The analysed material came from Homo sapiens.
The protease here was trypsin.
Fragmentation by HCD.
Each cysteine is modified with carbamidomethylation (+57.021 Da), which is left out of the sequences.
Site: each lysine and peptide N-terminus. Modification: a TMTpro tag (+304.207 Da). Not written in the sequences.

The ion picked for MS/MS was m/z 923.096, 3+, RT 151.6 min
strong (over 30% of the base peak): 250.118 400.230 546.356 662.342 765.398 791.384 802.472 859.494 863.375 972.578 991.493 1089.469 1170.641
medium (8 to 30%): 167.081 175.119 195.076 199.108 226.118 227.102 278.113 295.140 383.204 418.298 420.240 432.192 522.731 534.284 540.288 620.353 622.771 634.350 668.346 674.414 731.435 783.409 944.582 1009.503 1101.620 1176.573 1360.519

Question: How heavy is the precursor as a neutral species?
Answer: The value is 2766.266 Da, the product of (m/z − 1.00728) and 3.

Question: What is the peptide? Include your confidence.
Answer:
#1 LQQGAGLES(ph)PQGQPEPGAAS(ph)PQR (confident)

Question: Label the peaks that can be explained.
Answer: 175.119 [y1] | 199.108 [internal-PE-CO] | 226.118 [internal-PQ] | 227.102 [internal-PE] | 383.204 [y3-NH3] | 400.230 [y3] | 418.298 [b1] | 432.192 [y8(2+)] | 540.288 [y5-H3PO4] | 546.356 [b2] | 668.346 [y7-H3PO4] | 674.414 [b3] | 731.435 [b4] | 765.398 [y8-H3PO4] | 802.472 [b5] | 859.494 [b6] | 863.375 [y8] | 944.582 [a7] | 972.578 [b7] | 991.493 [y10-H3PO4] | 1089.469 [y10] | 1101.620 [b8] | 1170.641 [b9-H3PO4] | 1176.573 [y12-H3PO4]

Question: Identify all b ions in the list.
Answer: b1, b2, b3, b4, b5, b6, b7 and b8.

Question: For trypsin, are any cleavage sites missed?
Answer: The peptide contains none.

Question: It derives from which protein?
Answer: Coiled-coil domain-containing protein 86 (CCDC86, Q9H6F5), residues 72 to 94.